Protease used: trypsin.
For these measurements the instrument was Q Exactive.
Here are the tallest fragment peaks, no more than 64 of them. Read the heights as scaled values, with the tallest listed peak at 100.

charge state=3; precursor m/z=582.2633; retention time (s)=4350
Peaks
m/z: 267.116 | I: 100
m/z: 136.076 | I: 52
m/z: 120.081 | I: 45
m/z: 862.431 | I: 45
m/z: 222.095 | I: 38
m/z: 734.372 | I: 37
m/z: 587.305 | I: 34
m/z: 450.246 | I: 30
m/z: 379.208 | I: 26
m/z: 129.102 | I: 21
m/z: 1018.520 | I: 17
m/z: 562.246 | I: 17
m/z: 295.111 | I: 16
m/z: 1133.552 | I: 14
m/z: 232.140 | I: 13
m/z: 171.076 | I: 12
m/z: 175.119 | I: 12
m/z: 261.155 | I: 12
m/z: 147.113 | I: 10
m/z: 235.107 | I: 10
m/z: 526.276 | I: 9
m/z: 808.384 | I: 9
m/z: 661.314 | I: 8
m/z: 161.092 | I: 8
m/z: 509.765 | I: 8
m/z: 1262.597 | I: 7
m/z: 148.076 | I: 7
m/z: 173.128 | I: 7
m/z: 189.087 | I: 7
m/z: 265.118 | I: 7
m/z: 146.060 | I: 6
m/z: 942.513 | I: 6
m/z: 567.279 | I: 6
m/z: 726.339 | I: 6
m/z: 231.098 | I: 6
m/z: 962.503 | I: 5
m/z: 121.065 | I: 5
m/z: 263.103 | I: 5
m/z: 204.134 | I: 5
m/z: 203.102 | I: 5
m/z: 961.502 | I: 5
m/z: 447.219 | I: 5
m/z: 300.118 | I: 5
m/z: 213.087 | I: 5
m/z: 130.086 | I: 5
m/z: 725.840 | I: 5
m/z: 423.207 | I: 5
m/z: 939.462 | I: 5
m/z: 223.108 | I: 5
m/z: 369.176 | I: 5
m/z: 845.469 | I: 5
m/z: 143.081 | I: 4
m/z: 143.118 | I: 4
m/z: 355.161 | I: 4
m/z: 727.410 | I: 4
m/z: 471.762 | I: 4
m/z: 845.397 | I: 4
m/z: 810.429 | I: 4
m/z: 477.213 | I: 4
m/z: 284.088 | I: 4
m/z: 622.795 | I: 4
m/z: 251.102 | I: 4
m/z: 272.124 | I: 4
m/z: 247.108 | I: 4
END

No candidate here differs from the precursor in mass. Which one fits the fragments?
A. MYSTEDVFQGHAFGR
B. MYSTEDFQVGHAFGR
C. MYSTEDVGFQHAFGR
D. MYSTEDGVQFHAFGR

D fits best.

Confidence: 0.99
Peaks accounted for:
* 175.119 = y(1)
* 232.140 = y(2)
* 379.208 = y(3)
* 450.246 = y(4)
* 587.305 = y(5)
* 734.372 = y(6)
* 862.431 = y(7)
* 961.502 = y(8)
* 1018.520 = y(9)
* 509.765 = y(9)²⁺
* 1133.552 = y(10)
* 567.279 = y(10)²⁺
* 1262.597 = y(11)
* 725.840 = y(13)²⁺
* 295.111 = b(2)
* 845.397 = y(7)-NH3
* 423.207 = y(7)-NH3²⁺
* 622.795 = y(11)-H2O²⁺
* 267.116 = a(2)
* 161.092 = int(ST-CO)
* 171.076 = int(ST-H2O)
* 189.087 = int(ST)
* 203.102 = int(TE-CO)
* 213.087 = int(TE-H2O)
* 223.108 = int(YS-CO)
* 231.098 = int(TE)
* 251.102 = int(YS)
* 272.124 = int(DGV)
* 120.081 = Imm-F
* 136.076 = Imm-Y
* 726.339 = y(13)²⁺+i
* 962.503 = y(8)+i